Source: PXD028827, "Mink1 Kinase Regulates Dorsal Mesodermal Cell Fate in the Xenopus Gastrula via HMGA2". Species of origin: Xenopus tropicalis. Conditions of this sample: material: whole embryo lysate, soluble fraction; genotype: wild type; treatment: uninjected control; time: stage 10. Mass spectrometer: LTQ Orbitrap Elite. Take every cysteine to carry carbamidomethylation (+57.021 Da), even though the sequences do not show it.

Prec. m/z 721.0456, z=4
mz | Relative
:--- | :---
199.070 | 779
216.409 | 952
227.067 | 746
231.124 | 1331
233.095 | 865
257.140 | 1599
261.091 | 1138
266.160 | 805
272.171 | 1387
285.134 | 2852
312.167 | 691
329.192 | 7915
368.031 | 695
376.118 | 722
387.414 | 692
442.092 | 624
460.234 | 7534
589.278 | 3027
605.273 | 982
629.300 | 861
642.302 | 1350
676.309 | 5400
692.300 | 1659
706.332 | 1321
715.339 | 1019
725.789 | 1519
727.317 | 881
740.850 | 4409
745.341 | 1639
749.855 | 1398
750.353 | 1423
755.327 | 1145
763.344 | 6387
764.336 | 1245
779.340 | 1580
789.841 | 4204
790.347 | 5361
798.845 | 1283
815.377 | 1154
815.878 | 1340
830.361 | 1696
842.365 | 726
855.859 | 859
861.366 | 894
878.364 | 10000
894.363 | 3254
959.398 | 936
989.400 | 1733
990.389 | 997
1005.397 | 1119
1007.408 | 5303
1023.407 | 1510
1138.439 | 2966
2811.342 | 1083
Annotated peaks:
878.364 → y8
329.192 → y3
460.234 → y4
763.344 → y7
676.309 → y6
790.347 → b15-H2O 2+ 13C
1007.408 → y9
789.841 → b15-H2O 2+
589.278 → y5
1138.439 → y10
285.134 → int(HF)
989.400 → y9-H2O
745.341 → y7-H2O
257.140 → int(HF-CO)
750.353 → b15-H3PO4 2+ 13C
749.855 → b15-H3PO4 2+
272.171 → y2
642.302 → b12-H3PO4 2+
706.332 → b14-H3PO4 2+
798.845 → b15 2+
764.336 → y7 13C
755.327 → b14 2+
261.091 → int(ME)
990.389 → y9-NH3
233.095 → int(ME-CO)
629.300 → b5
266.160 → b2
376.118 → int(MED)
312.167 → y3-NH3
Suggested sequence: KHFESTGRAS(+79.97)AEGASM(+15.99)MEDSSEMGPR - 45% / KHFEST(+79.97)GRASAEGASM(+15.99)MEDSSEMGPR - 25% / KHFEST(+79.97)GRASAEGASMM(+15.99)EDSSEMGPR - 20% / KHFES(+79.97)TGRASAEGASM(+15.99)MEDSSEMGPR - 5%
Positional isomers that this scan does not fully resolve.
Observed mass: 2880.153 Da